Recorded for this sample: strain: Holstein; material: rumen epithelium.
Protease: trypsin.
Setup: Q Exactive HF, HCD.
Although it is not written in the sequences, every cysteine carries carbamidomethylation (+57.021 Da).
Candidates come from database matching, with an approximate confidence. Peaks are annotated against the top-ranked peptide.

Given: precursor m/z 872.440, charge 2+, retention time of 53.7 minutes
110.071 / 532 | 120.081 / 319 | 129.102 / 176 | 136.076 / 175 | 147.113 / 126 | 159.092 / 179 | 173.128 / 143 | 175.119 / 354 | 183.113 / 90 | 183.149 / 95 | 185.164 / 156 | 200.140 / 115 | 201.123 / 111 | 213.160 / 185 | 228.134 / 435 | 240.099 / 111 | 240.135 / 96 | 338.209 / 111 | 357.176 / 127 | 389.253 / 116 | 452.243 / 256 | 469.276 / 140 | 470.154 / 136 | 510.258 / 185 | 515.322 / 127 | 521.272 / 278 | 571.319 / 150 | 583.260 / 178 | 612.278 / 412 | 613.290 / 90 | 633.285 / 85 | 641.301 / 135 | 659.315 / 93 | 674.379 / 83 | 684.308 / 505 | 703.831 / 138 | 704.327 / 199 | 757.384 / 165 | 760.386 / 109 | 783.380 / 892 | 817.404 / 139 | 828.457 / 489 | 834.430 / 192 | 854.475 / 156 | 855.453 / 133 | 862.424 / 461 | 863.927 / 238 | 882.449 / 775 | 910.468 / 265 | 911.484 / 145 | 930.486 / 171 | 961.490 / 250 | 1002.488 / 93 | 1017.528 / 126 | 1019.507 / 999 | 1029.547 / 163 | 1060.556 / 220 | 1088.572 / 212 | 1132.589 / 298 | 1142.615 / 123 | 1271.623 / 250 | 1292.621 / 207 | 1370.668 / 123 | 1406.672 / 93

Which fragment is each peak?
Imm-H: 110.07
Imm-Y: 136.08
int. VT-CO: 173.13
y1: 175.12
int. VT-H2O: 183.11
int. VT: 201.12
b3: 338.21
b4: 452.24
y8++: 510.26
y4: 583.26
b5: 612.28
y5: 684.31
y11++: 703.83
y11++ M+1: 704.33
y12++: 760.39
y6: 783.38
a7: 834.43
b7: 862.42
parent-NH3++: 863.93
y7: 882.45
b8: 961.49
y8-NH3: 1002.49
y8: 1019.51
b9: 1060.56
y9: 1132.59
y10: 1292.62
y11: 1406.67

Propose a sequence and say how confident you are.
(-17.03)-QLLNCLHVVTMYNR (prob. 99%)
Apparently also in the isolation window: NLEWIAGGTWTPSALK [z=2] - y1 147.11, b2 228.13, b3 357.18, y5 515.32, y10 1017.53, y11 1088.57